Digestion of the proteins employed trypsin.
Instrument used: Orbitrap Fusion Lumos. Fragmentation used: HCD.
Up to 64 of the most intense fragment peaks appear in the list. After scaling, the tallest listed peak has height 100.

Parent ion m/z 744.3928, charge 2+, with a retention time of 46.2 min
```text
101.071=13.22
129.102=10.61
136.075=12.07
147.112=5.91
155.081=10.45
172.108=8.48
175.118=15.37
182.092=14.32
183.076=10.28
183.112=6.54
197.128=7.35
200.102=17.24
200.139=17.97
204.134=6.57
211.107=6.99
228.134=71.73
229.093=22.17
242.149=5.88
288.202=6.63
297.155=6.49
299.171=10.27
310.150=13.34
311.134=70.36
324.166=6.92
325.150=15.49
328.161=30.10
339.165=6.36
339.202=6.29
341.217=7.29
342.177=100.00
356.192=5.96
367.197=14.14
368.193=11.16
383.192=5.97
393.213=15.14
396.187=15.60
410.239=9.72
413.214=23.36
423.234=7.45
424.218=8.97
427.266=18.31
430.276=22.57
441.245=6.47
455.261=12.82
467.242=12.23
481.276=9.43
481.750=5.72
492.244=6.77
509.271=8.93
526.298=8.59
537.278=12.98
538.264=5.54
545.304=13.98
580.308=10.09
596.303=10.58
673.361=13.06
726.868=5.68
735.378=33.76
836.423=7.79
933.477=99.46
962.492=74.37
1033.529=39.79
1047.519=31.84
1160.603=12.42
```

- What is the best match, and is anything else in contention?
  INNIAPEGVNVYGK - 90%

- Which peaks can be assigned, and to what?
  129.102 is y_1-H2O, 136.075 is imm(Y), 147.112 is y_1, 200.139 is a_2, 204.134 is y_2, 211.107 is b_2-NH3, 228.134 is b_2, 229.093 is NN internal, 299.171 is NIA internal, 324.166 is b_3-H2O, 325.150 is b_3-NH3, 342.177 is b_3, 367.197 is y_3, 383.192 is PEGV internal, 413.214 is NNIA internal, 424.218 is y_8-H2O++, 427.266 is a_4, 455.261 is b_4, 481.750 is y_9++, 509.271 is b_5-NH3, 526.298 is b_5, 580.308 is y_5, 596.303 is PEGVNV internal, 962.492 is y_9, 1033.529 is y_10

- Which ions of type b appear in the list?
  b2, b3, b4 and b5.